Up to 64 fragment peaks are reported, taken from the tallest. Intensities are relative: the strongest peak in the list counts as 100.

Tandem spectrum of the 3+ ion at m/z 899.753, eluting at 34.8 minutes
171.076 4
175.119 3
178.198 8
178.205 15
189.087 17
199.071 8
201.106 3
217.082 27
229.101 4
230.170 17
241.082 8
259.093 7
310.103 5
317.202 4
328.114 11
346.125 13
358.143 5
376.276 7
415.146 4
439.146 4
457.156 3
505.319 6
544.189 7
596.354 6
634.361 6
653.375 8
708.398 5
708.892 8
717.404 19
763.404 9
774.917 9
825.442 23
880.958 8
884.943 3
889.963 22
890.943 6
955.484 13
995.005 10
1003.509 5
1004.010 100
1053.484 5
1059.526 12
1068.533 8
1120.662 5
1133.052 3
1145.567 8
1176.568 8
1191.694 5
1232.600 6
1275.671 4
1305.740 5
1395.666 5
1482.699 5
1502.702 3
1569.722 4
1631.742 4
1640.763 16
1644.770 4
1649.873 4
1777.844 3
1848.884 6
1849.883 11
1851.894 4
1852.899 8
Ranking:
1. SEESEEPMETDQNAK(+229.16)EEEK(+229.16) [99%]
Mods: a TMT 6/10/11-plex tag on K15 and a TMT 6/10/11-plex tag on K19
Formula: C104[13C]8H179N25[15N]2O47S
Monoisotopic mass: 2696.2376 Da
Share of listed intensity explained: 74%
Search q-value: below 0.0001
Source protein: Heat shock 70 kDa protein 4 (Hspa4, Q61316)
Position in protein: 503-521
Fragment ions:
376.28  y1
505.32  y2
634.36  y3
763.40  y4
1120.66  y5
1191.69  y6
596.35  y6²⁺
1305.74  y7
653.38  y7²⁺
717.40  y8²⁺
774.92  y9²⁺
1649.87  y10
825.44  y10²⁺
889.96  y11²⁺
955.48  y12²⁺
1004.01  y13²⁺
1068.53  y14²⁺
1133.05  y15²⁺
1176.57  y16²⁺
217.08  b2
346.13  b3
708.40  y8-H2O²⁺
708.89  y8-NH3²⁺
880.96  y11-H2O²⁺
995.01  y13-H2O²⁺
1059.53  y14-H2O²⁺
199.07  b2-H2O
328.11  b3-H2O
415.15  b4-H2O
544.19  b5-H2O
189.09  a2
201.11  int PM-CO
229.10  int PM
241.08  int EE-H2O
259.09  int EE
358.14  int EPM
230.17  cleaved tag

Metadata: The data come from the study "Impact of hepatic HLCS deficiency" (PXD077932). The origin of the sample is Mus musculus. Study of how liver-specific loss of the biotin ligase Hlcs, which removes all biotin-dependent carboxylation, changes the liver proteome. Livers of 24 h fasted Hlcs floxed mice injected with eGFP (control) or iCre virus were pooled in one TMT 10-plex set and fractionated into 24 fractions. Conditions of this sample: run type: fraction series; material: liver; genotype: Hlcs floxed; time: 24 h fasted; tmt mix: eGFP-injected control and iCre-injected Hlcs liver knockout; fraction: 21. Proteolytic enzyme: trypsin. Instrument: Orbitrap Fusion Lumos (fragmentation by HCD).